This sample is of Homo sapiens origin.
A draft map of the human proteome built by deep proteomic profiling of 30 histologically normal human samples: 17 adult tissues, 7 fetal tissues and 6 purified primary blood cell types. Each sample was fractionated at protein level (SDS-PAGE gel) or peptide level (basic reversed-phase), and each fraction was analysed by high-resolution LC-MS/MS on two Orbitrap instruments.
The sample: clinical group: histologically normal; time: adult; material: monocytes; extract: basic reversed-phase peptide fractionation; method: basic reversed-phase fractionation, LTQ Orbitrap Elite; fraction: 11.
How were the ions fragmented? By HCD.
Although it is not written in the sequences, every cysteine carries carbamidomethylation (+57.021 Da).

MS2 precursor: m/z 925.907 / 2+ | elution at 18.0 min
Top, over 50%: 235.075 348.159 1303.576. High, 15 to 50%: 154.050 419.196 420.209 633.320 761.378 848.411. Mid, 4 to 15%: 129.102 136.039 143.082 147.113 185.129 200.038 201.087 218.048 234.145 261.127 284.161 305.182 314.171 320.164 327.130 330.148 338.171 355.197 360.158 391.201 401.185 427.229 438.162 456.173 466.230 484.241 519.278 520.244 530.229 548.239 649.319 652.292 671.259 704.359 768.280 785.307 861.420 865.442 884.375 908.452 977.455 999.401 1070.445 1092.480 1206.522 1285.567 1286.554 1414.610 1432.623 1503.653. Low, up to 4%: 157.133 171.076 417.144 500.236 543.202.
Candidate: SM[+15.9949]LAEPNDESGANVDASK (confidence 0.99)
Share of listed intensity explained: 79% | From protein: Ubiquitin-conjugating enzyme E2 G2 (UBE2G2, P60604) | Residues: 125-142 | Measured neutral mass: 1849.799 Da
Peak assignments: 129.102 is y1-H2O | 147.113 is y1 | 157.133 is internal LA-CO | 171.076 is b2-CH4SO | 185.129 is internal LA | 201.087 is internal AE | 234.145 is y2 | 235.075 is b2 | 261.127 is internal M[+15.9949]L | 284.161 is b3-CH4SO | 305.182 is y3 | 314.171 is internal LAE | 320.164 is a3 | 327.130 is internal PND | 330.148 is b3-H2O | 348.159 is b3 | 355.197 is b4-CH4SO | 391.201 is a4 | 401.185 is b4-H2O | 419.196 is b4 | 420.209 is y4 | 456.173 is internal EPND | 484.241 is b5-CH4SO | 519.278 is y5 | 520.244 is a5 | 530.229 is b5-H2O | 543.202 is internal PNDES | 548.239 is b5 | 633.320 is y6 | 652.292 is y13^2+ | 704.359 is y7 | 761.378 is y8 | 848.411 is y9 | 977.455 is y10 | 1092.480 is y11 | 1206.522 is y12 | 1285.567 is y13-H2O | 1286.554 is y13-NH3 | 1303.576 is y13 | 1414.610 is y14-H2O | 1432.623 is y14 | 1503.653 is y15